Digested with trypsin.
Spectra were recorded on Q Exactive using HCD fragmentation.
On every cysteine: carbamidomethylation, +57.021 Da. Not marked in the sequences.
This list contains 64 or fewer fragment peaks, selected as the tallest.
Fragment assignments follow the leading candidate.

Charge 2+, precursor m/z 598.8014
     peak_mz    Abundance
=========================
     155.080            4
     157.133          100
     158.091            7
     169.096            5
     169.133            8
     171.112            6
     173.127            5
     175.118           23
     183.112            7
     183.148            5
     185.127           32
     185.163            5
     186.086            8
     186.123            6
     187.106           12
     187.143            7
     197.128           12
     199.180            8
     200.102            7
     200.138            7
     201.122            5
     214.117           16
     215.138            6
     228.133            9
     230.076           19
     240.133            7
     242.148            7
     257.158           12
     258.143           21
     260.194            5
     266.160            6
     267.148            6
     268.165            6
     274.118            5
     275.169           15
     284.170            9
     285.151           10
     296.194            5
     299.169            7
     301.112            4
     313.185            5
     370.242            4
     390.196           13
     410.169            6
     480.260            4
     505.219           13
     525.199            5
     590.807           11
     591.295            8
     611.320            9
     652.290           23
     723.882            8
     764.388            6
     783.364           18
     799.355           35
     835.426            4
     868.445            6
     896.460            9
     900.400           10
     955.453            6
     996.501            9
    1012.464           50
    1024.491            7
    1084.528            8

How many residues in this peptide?
Peptide length = 11 residues.

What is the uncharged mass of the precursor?
By the relation M = (m/z − 1.00728) × 2, M is 1195.588 Da.

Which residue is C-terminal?
Lysine, K.

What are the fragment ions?
275.169  y2
390.196  y3
505.219  y4
652.290  y5
799.355  y6
955.453  y8
1012.464  y9
185.127  b2
242.148  b3
299.169  b4
257.158  y2-H2O
258.143  y2-NH3
157.133  a2
171.112  internal IG
214.117  internal GGV
228.133  internal IGG
410.169  internal FFD

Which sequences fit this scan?
AIGGVFFDDQK
Confidence in the match: very high
Close rivals: nothing close

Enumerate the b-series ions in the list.
b2, b3 and b4.

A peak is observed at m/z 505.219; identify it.
Peak at m/z 505.219, assigned y4: the last 4 residues (DDQK), charge 1+.